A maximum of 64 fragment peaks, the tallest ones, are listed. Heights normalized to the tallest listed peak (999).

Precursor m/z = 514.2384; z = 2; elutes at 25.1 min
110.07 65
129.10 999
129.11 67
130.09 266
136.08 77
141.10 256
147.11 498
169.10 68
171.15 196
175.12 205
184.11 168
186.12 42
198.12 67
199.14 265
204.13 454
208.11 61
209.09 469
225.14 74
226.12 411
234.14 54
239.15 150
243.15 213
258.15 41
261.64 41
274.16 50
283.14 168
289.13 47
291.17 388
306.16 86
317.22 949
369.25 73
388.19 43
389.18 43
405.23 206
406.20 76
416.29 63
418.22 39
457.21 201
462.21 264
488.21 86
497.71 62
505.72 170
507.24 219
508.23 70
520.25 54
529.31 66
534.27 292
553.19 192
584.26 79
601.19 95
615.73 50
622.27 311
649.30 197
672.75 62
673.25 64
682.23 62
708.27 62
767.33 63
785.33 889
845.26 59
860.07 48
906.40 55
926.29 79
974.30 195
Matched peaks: 129.10 = y1-18 | 130.09 = y1-17 | 136.08 = immonium Y | 147.11 = y1 | 225.14 = b2-18 | 226.12 = b2-17 | 234.14 = y2 | 243.15 = b2 | 291.17 = y3 | 388.19 = b3-18 | 389.18 = b3-17 | 406.20 = y4 | 457.21 = y8^2 | 505.72 = precursor-17^2 | 507.24 = y5 | 767.33 = y7-18 | 785.33 = y7
Candidate: NKYDTDGSK 99%
Modified residues: none
Chemical formula: C42H66N12O18
Monoisotopic mass: 1026.4618 Da
Bond coverage: 7 of 8
Source protein: Actin-related protein 3 (ACTR3, P61158)
Residues: 243-251
Observed mass: 1026.462 Da

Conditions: The sample analysed here came from Homo sapiens. Dissociation method: HCD.